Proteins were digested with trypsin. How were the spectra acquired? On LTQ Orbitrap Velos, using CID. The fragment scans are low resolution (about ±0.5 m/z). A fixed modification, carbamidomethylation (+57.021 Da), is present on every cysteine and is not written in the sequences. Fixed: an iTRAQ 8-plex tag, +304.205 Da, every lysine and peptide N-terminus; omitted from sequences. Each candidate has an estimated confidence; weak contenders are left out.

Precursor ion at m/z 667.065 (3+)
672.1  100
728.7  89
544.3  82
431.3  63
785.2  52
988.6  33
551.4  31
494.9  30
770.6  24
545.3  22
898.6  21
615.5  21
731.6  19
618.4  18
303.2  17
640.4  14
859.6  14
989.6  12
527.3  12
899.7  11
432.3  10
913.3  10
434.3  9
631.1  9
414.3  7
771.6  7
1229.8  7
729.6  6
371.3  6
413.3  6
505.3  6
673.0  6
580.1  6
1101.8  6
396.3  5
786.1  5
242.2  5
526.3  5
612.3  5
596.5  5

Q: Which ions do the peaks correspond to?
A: 303.2 = y(2), 431.3 = y(3), 544.3 = y(4), 770.6 = y(6), 898.6 = y(7), 434.3 = b(1), 505.3 = b(2), 618.4 = b(3), 731.6 = b(4), 859.6 = b(5), 988.6 = b(6), 494.9 = b(6)²⁺, 1101.8 = b(7), 551.4 = b(7)²⁺, 1229.8 = b(8), 615.5 = b(8)²⁺, 672.1 = b(9)²⁺, 728.7 = b(10)²⁺, 785.2 = b(11)²⁺, 913.3 = b(13)²⁺, 413.3 = y(3)-H2O, 414.3 = y(3)-NH3, 526.3 = y(4)-H2O, 527.3 = y(4)-NH3, 640.4 = y(5)-NH3, 432.3 = y(3) 13C, 545.3 = y(4) 13C, 771.6 = y(6) 13C, 899.7 = y(7) 13C, 989.6 = b(6) 13C

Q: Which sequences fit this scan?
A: EALLQELQLIIQQR - 0.99

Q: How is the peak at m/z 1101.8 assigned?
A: Assignment for m/z 1101.8: b(7), i.e. the first 7 residues (EALLQEL), charge 1+.

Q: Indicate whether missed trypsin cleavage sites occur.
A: No site was missed.

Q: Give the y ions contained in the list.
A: y2, y3, y4, y6 and y7.

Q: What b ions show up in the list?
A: b1, b2, b3, b4, b5, b6, b7, b8, b9, b10, b11 and b13.